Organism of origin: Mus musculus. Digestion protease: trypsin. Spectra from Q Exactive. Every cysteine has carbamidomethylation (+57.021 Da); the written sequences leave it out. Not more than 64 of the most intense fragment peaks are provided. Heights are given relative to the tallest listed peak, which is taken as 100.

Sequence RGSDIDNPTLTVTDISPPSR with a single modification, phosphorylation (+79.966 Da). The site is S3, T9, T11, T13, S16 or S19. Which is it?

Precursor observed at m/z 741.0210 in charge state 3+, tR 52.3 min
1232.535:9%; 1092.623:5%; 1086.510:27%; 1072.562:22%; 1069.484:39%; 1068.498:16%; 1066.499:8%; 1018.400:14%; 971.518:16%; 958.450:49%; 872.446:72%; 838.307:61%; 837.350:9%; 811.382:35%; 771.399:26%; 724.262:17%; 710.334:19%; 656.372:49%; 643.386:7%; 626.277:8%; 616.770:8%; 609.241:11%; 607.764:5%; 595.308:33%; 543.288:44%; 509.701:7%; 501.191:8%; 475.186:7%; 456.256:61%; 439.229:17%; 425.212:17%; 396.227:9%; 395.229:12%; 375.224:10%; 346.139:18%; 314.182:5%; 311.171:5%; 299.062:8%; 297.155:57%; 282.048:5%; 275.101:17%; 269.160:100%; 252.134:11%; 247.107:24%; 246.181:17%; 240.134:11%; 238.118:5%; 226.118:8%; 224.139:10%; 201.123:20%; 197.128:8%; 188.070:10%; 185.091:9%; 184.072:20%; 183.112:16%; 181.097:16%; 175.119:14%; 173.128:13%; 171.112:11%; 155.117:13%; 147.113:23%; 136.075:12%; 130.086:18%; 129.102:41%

Compatible with b5 at 609.241, b6 at 724.262 and b7 at 838.307: S3. Not compatible: T9. Agreement with b6 at 724.262, b7 at 838.307 and y10 at 1072.562 is found for S3 but not for T11. When tested against b7 at 838.307, y8 at 872.446 and y10 at 1072.562, the placement at S3 holds and the placement at T13 does not. The peptide is RGS[+79.9663]DIDNPTLTVTDISPPSR, with the modification on S3.

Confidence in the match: confident, 99%
Identified fragments: 872.446: y8 | 838.307: b7 | 456.256: y4 | 656.372: y6 | 543.288: y5 | 771.399: y7 | 1072.562: y10 | 724.262: b6 | 439.229: y4-NH3 | 971.518: y9 | 1018.400: b9-H2O | 175.119: y1 | 395.229: internal-ISPP | 609.241: b5 | 1232.535: b11-H2O | 616.770: b11-H2O(2+) | 509.701: b9-H2O(2+)